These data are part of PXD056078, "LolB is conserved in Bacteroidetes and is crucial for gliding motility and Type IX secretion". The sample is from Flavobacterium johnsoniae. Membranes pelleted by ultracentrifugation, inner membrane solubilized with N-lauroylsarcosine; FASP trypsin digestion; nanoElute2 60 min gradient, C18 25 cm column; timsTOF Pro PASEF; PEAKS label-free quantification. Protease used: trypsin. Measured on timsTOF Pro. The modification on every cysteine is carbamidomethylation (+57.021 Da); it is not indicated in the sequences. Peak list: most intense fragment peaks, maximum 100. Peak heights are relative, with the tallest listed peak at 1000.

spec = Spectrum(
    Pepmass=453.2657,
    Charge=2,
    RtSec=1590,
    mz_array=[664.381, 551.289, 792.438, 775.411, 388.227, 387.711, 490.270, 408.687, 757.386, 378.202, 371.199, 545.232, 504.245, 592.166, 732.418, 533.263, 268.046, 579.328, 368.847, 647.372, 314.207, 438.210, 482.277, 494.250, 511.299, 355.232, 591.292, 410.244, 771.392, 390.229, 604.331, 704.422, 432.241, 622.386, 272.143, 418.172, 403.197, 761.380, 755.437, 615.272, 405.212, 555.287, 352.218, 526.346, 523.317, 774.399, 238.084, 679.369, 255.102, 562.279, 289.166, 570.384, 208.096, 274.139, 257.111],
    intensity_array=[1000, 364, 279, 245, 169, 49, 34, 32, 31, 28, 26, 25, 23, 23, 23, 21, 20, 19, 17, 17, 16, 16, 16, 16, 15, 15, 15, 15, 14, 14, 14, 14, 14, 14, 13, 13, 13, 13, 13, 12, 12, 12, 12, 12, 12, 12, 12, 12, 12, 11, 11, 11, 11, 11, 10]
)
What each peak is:
289.166 → y2
355.232 → b3
371.199 → y3-NH3
388.227 → y3
405.212 → internal QLY
551.289 → y4
664.381 → y5
775.411 → y6-NH3
792.438 → y6
ID: IQLYVNR (high, 99%)
Mods: none
Chemical formula: C41H68N12O11
Mass error: +4.2 ppm
Share of listed intensity explained: 73%
Backbone bonds with an ion: 5 of 6
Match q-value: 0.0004
Protein's organism: Flavobacterium johnsoniae
Precursor neutral mass: 904.517 Da
Residues the ladder does not order: N6-R7